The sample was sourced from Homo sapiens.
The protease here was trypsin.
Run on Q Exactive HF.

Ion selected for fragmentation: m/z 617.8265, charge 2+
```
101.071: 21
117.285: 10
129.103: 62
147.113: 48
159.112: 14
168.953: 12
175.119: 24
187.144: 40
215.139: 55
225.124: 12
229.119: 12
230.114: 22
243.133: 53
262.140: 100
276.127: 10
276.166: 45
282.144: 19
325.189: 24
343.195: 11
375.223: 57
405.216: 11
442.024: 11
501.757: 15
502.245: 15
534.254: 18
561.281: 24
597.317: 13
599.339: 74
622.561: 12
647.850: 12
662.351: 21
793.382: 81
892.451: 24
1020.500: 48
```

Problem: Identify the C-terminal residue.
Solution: R, arginine.

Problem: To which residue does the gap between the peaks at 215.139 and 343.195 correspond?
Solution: The two peaks differ by 128.056; this matches glutamine (Q), residue mass 128.059.

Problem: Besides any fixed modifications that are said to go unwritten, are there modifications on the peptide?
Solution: No.

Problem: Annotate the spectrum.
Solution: 101.071 = immonium Q, 175.119 = y1, 187.144 = a2, 215.139 = b2, 230.114 = int TQ, 276.166 = y2, 325.189 = b3-H2O, 343.195 = b3, 405.216 = y3, 501.757 = y8-H2O++, 502.245 = y8-NH3++, 534.254 = y4, 561.281 = y9++, 662.351 = y5, 793.382 = y6, 892.451 = y7, 1020.500 = y8

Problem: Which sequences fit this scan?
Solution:
1) LTQVMKEETR - very high

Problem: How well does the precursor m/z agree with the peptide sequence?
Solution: Theoretical m/z 617.8266; mass error -0.2 ppm.